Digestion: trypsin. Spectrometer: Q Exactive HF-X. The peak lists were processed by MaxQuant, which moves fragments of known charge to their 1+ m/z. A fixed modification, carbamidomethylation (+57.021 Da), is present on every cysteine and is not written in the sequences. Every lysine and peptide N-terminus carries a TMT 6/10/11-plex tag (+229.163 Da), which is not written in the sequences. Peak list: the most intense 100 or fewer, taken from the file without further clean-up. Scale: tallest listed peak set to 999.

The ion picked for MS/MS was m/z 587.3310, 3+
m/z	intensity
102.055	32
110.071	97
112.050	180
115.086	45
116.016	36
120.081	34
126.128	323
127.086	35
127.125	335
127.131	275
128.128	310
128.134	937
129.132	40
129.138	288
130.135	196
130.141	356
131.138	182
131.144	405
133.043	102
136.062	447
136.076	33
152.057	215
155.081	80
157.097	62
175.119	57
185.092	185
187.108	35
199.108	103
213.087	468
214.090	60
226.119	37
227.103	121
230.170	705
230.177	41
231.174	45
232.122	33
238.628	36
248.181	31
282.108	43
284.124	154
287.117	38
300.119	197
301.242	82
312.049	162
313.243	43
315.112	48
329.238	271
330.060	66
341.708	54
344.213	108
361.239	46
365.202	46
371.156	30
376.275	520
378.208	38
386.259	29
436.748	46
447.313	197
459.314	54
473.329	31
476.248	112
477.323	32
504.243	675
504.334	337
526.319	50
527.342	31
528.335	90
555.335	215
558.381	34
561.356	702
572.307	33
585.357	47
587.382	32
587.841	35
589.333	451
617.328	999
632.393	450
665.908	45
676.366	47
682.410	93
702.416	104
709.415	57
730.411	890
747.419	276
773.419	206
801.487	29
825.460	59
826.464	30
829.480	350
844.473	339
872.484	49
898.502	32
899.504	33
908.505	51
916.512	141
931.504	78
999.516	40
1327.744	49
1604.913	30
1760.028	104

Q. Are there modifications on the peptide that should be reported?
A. Nope.

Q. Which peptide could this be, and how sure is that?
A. NCIIVSPDAGGAK - 0.99

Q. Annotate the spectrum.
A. 126.128 [reporter], 127.125 [reporter], 127.131 [reporter], 128.128 [reporter], 128.134 [reporter], 129.132 [reporter], 129.138 [reporter], 130.135 [reporter], 130.141 [reporter], 131.138 [reporter], 131.144 [reporter], 133.043 [imm(C(cam))], 157.097 [int(SP-CO)], 185.092 [int(SP)], 187.108 [int(VS)], 213.087 [int(PD)], 214.090 [int(PD) iso1], 230.170 [tag ion], 231.174 [tag ion iso1], 282.108 [int(SPD-H2O)], 284.124 [int(PDA)], 300.119 [int(SPD)], 344.213 [b1+], 371.156 [int(SPDA)], 376.275 [y1+], 447.313 [y2+], 476.248 [a2+], 504.243 [b2+], 504.334 [y3+], 561.356 [y4+], 589.333 [a3+], 617.328 [b3+], 632.393 [y5+], 702.416 [a4+], 730.411 [b4+], 747.419 [y6+], 801.487 [a5+], 829.480 [b5+], 844.473 [y7+], 898.502 [b6-H2O+], 899.504 [b6-H2O+ iso1], 916.512 [b6+], 931.504 [y8+]

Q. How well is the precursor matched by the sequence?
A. We calculate m/z 587.3307, so the error is +0.4 ppm.